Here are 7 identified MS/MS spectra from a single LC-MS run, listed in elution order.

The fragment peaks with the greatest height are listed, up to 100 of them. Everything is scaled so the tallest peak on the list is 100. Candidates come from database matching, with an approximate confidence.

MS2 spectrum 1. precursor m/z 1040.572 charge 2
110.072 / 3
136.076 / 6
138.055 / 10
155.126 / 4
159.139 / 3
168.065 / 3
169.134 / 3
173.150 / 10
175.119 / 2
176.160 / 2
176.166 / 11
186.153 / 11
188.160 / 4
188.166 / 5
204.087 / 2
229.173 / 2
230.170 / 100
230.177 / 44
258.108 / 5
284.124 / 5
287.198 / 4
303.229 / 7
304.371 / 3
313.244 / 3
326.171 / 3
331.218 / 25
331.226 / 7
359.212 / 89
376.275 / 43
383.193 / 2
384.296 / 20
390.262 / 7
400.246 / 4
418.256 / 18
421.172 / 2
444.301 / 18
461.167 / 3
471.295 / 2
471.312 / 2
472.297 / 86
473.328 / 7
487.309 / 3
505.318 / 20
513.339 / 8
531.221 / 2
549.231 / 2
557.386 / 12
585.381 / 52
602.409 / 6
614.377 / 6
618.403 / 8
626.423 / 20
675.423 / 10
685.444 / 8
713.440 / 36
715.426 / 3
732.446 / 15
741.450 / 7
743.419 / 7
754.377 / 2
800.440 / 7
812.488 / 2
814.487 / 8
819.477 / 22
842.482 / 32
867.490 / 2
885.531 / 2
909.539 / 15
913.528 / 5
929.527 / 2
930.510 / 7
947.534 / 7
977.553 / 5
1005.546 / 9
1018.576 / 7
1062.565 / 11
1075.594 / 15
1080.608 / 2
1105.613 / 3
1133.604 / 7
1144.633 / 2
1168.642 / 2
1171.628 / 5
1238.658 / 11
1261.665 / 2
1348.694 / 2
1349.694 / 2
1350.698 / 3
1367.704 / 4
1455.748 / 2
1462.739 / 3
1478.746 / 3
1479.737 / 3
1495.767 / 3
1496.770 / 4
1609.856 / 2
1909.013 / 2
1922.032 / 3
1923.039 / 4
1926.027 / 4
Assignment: [+229.1629]-ELIQEYGAQSGGLEK[+229.1629]
Chance of being right: 0.99
Matched intensity: 67%
Bond coverage: 14 of 14
From protein: Epiplakin (EPPK1, P58107)
Residues: 1812-1826
Matched peaks: 230.17 [tag ion], 359.21 [b1], 472.30 [b2], 585.38 [b3], 376.28 [y1], 713.44 [b4], 842.48 [b5], 331.22 [a1], 819.48 [y6], 505.32 [y2], 444.30 [a2], 732.45 [y5], 1075.59 [y9], 557.39 [a3], 1238.66 [y10], 1062.57 [b7], 675.42 [y4], 1005.55 [b6], 618.40 [y3], 814.49 [a5], 685.44 [a4], 1018.58 [y8], 930.51 [y7-NH3], 1133.60 [b8], 947.53 [y7], 136.08 [imm. Y], 977.55 [a6], 258.11 [internal QE], 1367.70 [y11], 1496.77 [y12 isotope], 715.43 [y5-NH3], 1105.61 [a8], 1462.74 [b12], 1350.70 [y11-H2O isotope], 487.31 [y2-H2O], 1495.77 [y12], 1349.69 [y11-H2O], 1261.67 [b9], 421.17 [internal QEY], 929.53 [y7-H2O], 1348.69 [b10]

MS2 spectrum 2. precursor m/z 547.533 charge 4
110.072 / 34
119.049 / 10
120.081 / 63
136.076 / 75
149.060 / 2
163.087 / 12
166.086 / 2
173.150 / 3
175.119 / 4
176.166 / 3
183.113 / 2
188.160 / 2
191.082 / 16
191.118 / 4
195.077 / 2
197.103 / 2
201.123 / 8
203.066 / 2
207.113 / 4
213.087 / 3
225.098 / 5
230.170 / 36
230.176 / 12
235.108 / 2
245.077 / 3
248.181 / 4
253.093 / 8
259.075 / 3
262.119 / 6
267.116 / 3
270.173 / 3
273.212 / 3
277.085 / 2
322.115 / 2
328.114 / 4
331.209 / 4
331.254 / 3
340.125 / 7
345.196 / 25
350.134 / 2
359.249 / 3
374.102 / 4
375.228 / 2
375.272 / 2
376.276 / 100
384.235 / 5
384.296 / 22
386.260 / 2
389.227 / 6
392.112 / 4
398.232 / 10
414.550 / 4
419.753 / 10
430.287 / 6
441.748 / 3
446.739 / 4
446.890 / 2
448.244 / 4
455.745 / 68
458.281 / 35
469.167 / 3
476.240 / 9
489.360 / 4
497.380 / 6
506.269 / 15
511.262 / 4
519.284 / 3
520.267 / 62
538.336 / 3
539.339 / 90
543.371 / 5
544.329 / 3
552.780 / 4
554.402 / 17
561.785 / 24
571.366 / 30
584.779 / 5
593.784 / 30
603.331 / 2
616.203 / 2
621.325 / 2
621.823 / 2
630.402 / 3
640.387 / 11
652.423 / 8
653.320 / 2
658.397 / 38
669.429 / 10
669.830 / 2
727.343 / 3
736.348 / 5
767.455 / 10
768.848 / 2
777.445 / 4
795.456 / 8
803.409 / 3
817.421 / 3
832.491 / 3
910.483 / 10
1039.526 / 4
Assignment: [+229.1629]-DLISHDEM[+15.9949]FSDIYK[+229.1629]
Chance of being right: 0.99
Matched intensity: 75%
Bond coverage: 12 of 13
From protein: Translationally-controlled tumor protein (TPT1, P13693)
Residues: 6-19
Matched peaks: 376.28 [y1], 539.34 [y2], 136.08 [imm. Y], 455.75 [b6 2+], 120.08 [imm. F], 520.27 [b7 2+], 658.40 [b4], 230.17 [tag ion], 458.28 [b2], 110.07 [imm. H], 571.37 [b3], 593.78 [b8 2+], 345.20 [b1], 640.39 [b4-H2O], 910.48 [b6], 398.23 [b5 2+], 767.46 [y4], 253.09 [internal HD], 795.46 [b5], 201.12 [internal IS], 652.42 [y3], 340.13 [internal SHD], 430.29 [a2], 389.23 [b5-H2O 2+], 225.10 [internal SH], 543.37 [a3], 584.78 [b8-H2O 2+], 446.74 [b6-H2O 2+], 511.26 [b7-H2O 2+], 374.10 [internal DEM[+15.9949]-H2O], 392.11 [internal DEM[+15.9949]], 1039.53 [b7], 207.11 [internal FS-CO], 777.45 [b5-H2O], 359.25 [y1-NH3], 270.17 [y2 2+], 245.08 [internal DE], 259.08 [internal EM[+15.9949]-H2O], 630.40 [a4], 469.17 [internal SHDE], 350.13 [internal FSD], 277.09 [internal EM[+15.9949]], 203.07 [internal SD], 197.10 [internal SH-CO], 183.11 [internal IS-H2O], 235.11 [internal FS], 322.12 [internal SHD-H2O]

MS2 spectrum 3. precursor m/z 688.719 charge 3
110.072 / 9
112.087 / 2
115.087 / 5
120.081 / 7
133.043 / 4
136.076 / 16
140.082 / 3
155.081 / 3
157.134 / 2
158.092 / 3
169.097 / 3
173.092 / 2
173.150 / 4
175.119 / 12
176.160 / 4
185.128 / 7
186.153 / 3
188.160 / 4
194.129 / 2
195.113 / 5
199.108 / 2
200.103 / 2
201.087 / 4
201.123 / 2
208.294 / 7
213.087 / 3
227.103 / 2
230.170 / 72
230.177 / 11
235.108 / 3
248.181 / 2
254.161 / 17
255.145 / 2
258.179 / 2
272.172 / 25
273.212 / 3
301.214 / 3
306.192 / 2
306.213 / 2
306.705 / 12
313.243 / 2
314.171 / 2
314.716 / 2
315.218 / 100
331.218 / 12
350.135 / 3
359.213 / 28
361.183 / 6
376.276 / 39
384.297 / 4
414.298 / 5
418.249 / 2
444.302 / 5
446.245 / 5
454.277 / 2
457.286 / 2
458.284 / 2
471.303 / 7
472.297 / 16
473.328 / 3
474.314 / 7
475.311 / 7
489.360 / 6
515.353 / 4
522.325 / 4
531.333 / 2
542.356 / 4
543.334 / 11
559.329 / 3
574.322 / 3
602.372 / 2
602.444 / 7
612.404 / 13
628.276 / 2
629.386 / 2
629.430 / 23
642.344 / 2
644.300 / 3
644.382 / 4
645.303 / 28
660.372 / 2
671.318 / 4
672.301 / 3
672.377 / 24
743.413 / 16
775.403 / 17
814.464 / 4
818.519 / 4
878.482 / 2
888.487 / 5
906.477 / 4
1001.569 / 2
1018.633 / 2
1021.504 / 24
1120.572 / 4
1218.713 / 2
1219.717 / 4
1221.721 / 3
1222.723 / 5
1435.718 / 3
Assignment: [+229.1629]-EIAEAYDVLSDPRK[+229.1629]
Chance of being right: 0.99
Matched intensity: 61%
Bond coverage: 10 of 13
From protein: DnaJ homolog subfamily B member 1 (DNAJB1, P25685)
Residues: 47-60
Matched peaks: 315.22 [y3 2+], 230.17 [tag ion], 376.28 [y1], 359.21 [b1], 1021.50 [b7], 672.38 [b4], 629.43 [y3], 254.16 [internal PR], 472.30 [b2], 743.41 [b5], 136.08 [imm. Y], 612.40 [y3-NH3], 306.71 [y3-NH3 2+], 331.22 [a1], 543.33 [b3], 185.13 [internal IA], 444.30 [a2], 644.38 [a4], 906.48 [b6], 1120.57 [b8], 522.33 [y7 2+], 515.35 [y2-NH3], 201.09 [internal AE], 814.46 [y5-NH3], 213.09 [internal DP], 1435.72 [b11], 350.14 [internal AYD], 235.11 [internal AY], 157.13 [internal IA-CO], 112.09 [imm. R-NH3], 314.17 [internal IAE], 878.48 [a6], 258.18 [y2-NH3 2+], 173.09 [internal AE-CO], 201.12 [internal LS]

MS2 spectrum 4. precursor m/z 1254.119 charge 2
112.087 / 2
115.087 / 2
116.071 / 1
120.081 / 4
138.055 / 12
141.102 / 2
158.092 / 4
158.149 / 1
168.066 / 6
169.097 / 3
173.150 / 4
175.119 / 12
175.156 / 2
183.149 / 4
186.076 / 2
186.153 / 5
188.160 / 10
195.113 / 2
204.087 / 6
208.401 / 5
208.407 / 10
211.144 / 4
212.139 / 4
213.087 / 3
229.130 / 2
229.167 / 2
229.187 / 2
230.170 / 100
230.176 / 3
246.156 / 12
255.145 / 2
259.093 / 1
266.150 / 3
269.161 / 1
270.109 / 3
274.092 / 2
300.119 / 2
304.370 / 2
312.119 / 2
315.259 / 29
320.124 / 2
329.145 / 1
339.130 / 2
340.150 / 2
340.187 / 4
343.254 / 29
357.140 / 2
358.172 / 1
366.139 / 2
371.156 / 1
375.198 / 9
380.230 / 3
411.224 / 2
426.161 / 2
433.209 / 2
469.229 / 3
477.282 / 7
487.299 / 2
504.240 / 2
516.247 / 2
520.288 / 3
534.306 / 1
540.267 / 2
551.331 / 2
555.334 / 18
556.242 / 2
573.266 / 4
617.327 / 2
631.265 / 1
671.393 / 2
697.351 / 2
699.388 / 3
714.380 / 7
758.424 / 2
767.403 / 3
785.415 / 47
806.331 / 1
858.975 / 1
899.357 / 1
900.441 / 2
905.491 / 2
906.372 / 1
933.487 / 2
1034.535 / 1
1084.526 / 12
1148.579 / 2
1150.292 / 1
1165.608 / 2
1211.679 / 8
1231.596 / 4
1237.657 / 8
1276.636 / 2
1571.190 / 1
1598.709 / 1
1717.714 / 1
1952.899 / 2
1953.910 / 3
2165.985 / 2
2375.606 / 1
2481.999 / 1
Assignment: [+229.1629]-LPDGSSFTNQFPSDAPLEEAR
Chance of being right: 0.99
Matched intensity: 68%
Bond coverage: 16 of 20
From protein: UBX domain-containing protein 4 (UBXN4, Q92575)
Residues: 326-346
Matched peaks: 230.17 [tag ion], 785.42 [y7], 315.26 [a1], 343.25 [b1], 555.33 [b3], 1084.53 [y10], 246.16 [y2], 175.12 [y1], 375.20 [y3], 714.38 [y6], 211.14 [internal PL], 120.08 [imm. F], 183.15 [internal PL-CO], 158.09 [y1-NH3], 340.19 [internal PLE], 1231.60 [y11], 767.40 [y7-H2O], 469.23 [internal PLEE], 699.39 [b5], 270.11 [internal PDG], 213.09 [internal PD], 169.10 [internal AP], 1953.91 [y18 isotope], 504.24 [y4], 112.09 [imm. R-NH3], 1276.64 [b10], 141.10 [internal AP-CO], 671.39 [a5], 357.14 [internal PDGS], 905.49 [a7], 1148.58 [b9], 540.27 [internal PLEEA], 229.13 [y2-NH3], 900.44 [y8], 300.12 [internal PSD], 411.22 [internal APLE], 697.35 [y6-NH3], 1952.90 [y18], 617.33 [y5], 933.49 [b7], 371.16 [internal PSDA], 358.17 [y3-NH3], 1034.54 [b8], 259.09 [internal EE]

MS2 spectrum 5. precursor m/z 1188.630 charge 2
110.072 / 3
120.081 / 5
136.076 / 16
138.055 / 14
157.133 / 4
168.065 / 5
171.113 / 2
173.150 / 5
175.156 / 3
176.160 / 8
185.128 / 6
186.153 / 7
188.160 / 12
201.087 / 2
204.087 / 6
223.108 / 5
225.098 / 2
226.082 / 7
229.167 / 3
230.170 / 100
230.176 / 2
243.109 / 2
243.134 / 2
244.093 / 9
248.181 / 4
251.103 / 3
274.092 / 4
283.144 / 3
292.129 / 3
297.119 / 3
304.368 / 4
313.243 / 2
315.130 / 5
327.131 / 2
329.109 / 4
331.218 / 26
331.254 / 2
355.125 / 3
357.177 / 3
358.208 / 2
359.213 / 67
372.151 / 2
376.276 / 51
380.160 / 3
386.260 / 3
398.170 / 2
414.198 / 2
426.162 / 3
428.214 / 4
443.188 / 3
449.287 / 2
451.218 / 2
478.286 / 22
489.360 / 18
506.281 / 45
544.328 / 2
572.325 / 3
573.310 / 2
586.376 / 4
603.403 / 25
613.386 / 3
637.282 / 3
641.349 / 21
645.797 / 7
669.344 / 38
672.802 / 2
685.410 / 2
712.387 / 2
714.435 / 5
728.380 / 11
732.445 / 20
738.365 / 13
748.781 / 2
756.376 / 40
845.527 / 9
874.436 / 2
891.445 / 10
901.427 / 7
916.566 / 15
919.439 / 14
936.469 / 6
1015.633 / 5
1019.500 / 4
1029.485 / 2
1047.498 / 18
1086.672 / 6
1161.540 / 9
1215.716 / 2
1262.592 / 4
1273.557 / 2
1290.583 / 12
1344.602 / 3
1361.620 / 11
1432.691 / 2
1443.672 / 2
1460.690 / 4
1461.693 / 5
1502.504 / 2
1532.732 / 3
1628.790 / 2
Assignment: [+229.1629]-EFYSYQNEAVAIENIK[+229.1629]
Chance of being right: 0.99
Matched intensity: 83%
Bond coverage: 15 of 15
From protein: Microsomal triglyceride transfer protein large subunit (MTTP, P55157)
Residues: 134-149
Matched peaks: 230.17 [tag ion], 359.21 [b1], 376.28 [y1], 506.28 [b2], 756.38 [b4], 669.34 [b3], 331.22 [a1], 603.40 [y3], 478.29 [a2], 641.35 [a3], 732.45 [y4], 489.36 [y2], 1047.50 [b6], 136.08 [imm. Y], 916.57 [y6], 919.44 [b5], 738.37 [b4-H2O], 1290.58 [b8], 1361.62 [b9], 728.38 [a4], 891.45 [a5], 244.09 [internal NE], 845.53 [y5], 1161.54 [b7], 901.43 [b5-H2O], 226.08 [internal NE-H2O], 1086.67 [y8], 185.13 [internal AI], 120.08 [imm. F], 1461.69 [b10 isotope], 223.11 [internal YS-CO], 1015.63 [y7], 315.13 [internal NEA], 714.44 [y4-H2O], 428.21 [internal AIEN], 1262.59 [a8], 157.13 [internal AI-CO], 586.38 [y3-NH3], 1460.69 [b10], 1019.50 [a6], 292.13 [internal YQ], 380.16 [internal FYS-H2O], 357.18 [internal IEN], 1344.60 [b9-NH3], 297.12 [internal NEA-H2O], 443.19 [internal QNEA], 251.10 [internal YS], 372.15 [internal QNE], 1215.72 [y9], 243.11 [internal QN], 243.13 [internal IE], 1273.56 [b8-NH3], 201.09 [internal EA], 1432.69 [a10], 1029.49 [b6-H2O], 171.11 [internal AV], 414.20 [internal NEAV], 398.17 [internal FYS], 1443.67 [b10-NH3]

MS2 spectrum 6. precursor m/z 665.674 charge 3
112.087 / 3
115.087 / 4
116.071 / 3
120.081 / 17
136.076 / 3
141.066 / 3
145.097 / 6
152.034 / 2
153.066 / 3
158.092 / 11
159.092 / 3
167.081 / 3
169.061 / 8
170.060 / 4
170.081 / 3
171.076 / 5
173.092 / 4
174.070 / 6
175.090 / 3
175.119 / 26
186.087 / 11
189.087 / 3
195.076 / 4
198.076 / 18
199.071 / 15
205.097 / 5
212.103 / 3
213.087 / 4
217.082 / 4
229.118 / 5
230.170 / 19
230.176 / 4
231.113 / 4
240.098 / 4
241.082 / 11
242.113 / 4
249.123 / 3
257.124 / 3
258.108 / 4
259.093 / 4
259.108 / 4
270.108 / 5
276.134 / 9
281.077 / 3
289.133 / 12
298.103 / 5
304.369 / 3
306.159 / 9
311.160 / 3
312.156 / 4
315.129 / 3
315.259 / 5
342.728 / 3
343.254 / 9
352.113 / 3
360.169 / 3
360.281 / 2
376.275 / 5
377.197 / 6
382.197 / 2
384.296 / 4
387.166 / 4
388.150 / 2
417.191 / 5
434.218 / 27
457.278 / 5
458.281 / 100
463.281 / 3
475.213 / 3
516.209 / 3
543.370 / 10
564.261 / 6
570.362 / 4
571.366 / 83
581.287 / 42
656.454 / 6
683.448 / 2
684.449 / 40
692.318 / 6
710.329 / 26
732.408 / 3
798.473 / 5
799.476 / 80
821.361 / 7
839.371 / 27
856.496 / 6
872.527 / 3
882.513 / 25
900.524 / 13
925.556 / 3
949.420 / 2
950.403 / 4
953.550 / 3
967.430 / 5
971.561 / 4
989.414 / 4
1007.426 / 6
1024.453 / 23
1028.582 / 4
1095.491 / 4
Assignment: [+229.1629]-LDILDTAGQEEFGAMR
Chance of being right: 0.99
Matched intensity: 81%
Bond coverage: 15 of 15
Matched peaks: 458.28 [b2], 571.37 [b3], 799.48 [b5], 581.29 [y5], 684.45 [b4], 434.22 [y4], 839.37 [y7], 175.12 [y1], 710.33 [y6], 882.51 [b6-H2O], 1024.45 [y9], 230.17 [tag ion], 120.08 [imm. F], 199.07 [internal DT-H2O], 900.52 [b6], 289.13 [y2-NH3], 158.09 [y1-NH3], 186.09 [internal GQ], 241.08 [internal EE-H2O], 543.37 [a3], 343.25 [b1], 276.13 [internal FGA], 306.16 [y2], 821.36 [y7-H2O], 145.10 [internal TA-CO], 377.20 [y3], 692.32 [y6-H2O], 1007.43 [y9-NH3], 564.26 [y5-NH3], 656.45 [a4], 315.26 [a1], 967.43 [y8], 229.12 [internal DI], 417.19 [y4-NH3], 205.10 [internal FG], 950.40 [y8-NH3], 258.11 [internal QE], 259.09 [internal EE], 173.09 [internal TA], 971.56 [b7], 1028.58 [b8], 1095.49 [y10], 240.10 [internal QE-H2O], 217.08 [internal DT], 872.53 [a6], 315.13 [internal GQE], 189.09 [internal DT-CO], 112.09 [imm. R-NH3], 360.17 [y3-NH3], 475.21 [y8-H2O 2+], 257.12 [internal AGQ], 953.55 [b7-H2O], 949.42 [y8-H2O]

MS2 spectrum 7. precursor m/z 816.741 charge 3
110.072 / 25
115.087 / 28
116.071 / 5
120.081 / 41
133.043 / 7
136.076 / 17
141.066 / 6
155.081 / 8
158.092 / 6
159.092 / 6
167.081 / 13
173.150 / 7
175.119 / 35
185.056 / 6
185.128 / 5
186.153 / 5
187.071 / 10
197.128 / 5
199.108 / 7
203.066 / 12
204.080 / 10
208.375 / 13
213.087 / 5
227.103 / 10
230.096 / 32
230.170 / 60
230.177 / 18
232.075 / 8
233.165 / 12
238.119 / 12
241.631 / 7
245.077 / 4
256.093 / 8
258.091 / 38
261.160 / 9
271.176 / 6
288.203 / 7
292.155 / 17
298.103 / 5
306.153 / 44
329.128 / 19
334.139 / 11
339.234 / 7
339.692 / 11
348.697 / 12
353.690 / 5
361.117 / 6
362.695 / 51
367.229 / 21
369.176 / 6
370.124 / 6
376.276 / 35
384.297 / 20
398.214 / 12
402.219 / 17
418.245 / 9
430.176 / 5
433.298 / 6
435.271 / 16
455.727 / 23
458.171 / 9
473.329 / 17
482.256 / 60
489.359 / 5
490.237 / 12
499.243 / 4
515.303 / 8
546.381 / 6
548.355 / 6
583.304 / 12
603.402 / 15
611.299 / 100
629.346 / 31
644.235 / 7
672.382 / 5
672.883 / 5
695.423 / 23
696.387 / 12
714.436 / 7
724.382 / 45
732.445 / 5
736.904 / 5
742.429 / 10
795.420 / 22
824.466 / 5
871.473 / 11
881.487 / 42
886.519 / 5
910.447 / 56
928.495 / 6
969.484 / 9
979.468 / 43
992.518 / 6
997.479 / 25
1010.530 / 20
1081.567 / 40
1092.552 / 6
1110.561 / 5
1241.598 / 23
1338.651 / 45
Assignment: [+229.1629]-HDELADSLPC[+57.0215]AEGEFIFLR
Chance of being right: 0.99
Matched intensity: 73%
Bond coverage: 18 of 18
From protein: 5'-3' exoribonuclease 2 (XRN2, Q9H0D6)
Residues: 287-305
Matched peaks: 611.30 [b3], 230.17 [tag ion], 482.26 [b2], 910.45 [b6], 362.70 [b4 2+], 724.38 [b4], 1338.65 [y11], 306.15 [b3 2+], 979.47 [b7-H2O], 881.49 [y7], 120.08 [imm. F], 1081.57 [y9], 258.09 [internal PC[+57.0215]], 175.12 [y1], 230.10 [internal PC[+57.0215]-CO], 110.07 [imm. H], 997.48 [b7], 695.42 [y5], 455.73 [b6 2+], 1241.60 [y10], 795.42 [b5], 367.23 [b1], 1010.53 [y8], 329.13 [internal PC[+57.0215]A], 435.27 [y3], 696.39 [a4], 233.17 [internal FI-CO], 583.30 [a3], 490.24 [b7-H2O 2+], 398.21 [b5 2+], 203.07 [internal DS], 334.14 [internal GEF], 204.08 [internal C[+57.0215]A-CO], 187.07 [internal AD], 261.16 [internal FI], 458.17 [internal PC[+57.0215]AE], 418.25 [y3-NH3], 969.48 [a7], 232.08 [internal C[+57.0215]A], 241.63 [b2 2+], 133.04 [imm. C(cam)], 288.20 [y2], 339.23 [a1], 644.24 [internal PC[+57.0215]AEGE], 271.18 [y2-NH3], 992.52 [y8-H2O], 361.12 [internal C[+57.0215]AE], 185.06 [internal DS-H2O], 548.36 [y4], 158.09 [y1-NH3], 1092.55 [b8-H2O], 353.69 [b4-H2O 2+], 1110.56 [b8], 824.47 [y6], 185.13 [internal LA], 499.24 [b7 2+], 245.08 [internal DE]

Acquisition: Species: Homo sapiens. The sample: run type: fraction series; material: cells; fraction: 3. The proteins were cleaved with trypsin. Note that the data were acquired on Q Exactive HF with HCD fragmentation.